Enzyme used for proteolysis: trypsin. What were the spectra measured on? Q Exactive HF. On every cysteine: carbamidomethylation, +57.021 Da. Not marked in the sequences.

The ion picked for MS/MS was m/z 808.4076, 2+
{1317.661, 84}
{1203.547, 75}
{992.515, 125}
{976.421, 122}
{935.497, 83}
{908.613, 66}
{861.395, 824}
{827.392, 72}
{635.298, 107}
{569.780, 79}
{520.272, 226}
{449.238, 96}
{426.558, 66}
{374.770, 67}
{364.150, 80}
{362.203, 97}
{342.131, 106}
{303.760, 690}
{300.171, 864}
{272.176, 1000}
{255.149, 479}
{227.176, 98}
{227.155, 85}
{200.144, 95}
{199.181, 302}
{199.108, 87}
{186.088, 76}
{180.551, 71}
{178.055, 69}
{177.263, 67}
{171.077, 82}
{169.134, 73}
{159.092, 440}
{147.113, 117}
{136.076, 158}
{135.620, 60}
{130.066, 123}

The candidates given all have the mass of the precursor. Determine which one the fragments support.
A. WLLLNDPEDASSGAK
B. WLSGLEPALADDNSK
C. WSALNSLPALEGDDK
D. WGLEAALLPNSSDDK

Answer: A
b and y ions that find a matching peak: 9 for A, 2 for B, 1 for C and 1 for D.

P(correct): 99%
Fragment assignments:
mz,ion
147.113,y1
362.203,y4
449.238,y5
520.272,y6
635.298,y7
861.395,y9
976.421,y10
1203.547,y12
300.171,b2
272.176,a2
199.181,LL-CO internal
227.176,LL internal
342.131,DPE internal
159.092,imm. W